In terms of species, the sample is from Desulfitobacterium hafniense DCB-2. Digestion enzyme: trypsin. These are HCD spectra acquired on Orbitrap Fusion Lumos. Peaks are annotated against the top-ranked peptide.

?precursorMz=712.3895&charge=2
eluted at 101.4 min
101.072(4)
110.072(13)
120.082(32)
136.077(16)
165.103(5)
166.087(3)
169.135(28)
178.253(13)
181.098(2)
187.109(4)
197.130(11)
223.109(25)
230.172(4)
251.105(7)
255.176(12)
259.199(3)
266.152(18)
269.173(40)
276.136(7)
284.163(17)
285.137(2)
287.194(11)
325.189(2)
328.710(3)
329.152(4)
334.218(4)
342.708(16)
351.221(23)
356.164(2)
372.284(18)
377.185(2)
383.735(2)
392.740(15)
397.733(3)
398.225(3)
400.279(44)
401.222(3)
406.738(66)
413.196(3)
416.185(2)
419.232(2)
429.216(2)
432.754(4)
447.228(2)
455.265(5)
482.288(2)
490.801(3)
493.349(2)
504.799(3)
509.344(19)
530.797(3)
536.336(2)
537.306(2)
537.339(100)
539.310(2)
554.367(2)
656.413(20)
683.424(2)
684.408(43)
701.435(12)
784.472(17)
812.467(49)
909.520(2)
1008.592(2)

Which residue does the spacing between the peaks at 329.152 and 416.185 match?
gap=87.033; residue=serine (S); residue mass=87.032

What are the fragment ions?
166.087  y1
329.152  y2
416.185  y3
287.194  b1
400.279  b2
537.339  b3
684.408  b4
812.467  b5
406.738  b5++
909.520  b6
455.265  b6++
1008.592  b7
504.799  b7++
397.733  b5-H2O++
398.225  b5-NH3++
539.310  b8-H2O++
259.199  a1
372.284  a2
509.344  a3
656.413  a4
784.472  a5
169.135  int. PV-CO
187.109  int. VS
197.130  int. PV
223.109  int. SY-CO
251.105  int. SY
266.152  int. PVS-H2O
276.136  int. FQ
284.163  int. PVS
285.137  int. HF
325.189  int. QPV
413.196  int. HFQ
447.228  int. PVSY
101.072  imm. Q
110.072  imm. H
120.082  imm. F
136.077  imm. Y
230.172  cleaved tag

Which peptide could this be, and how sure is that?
{"(tmt)-GIHFQPVSYF": "99%"}

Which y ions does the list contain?
y1, y2 and y3.

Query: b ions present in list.
b1, b2, b3, b4, b5, b6 and b7.

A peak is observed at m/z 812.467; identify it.
You are looking at b5 at m/z 812.467, which corresponds to the first 5 residues (GIHFQ), charge 1+.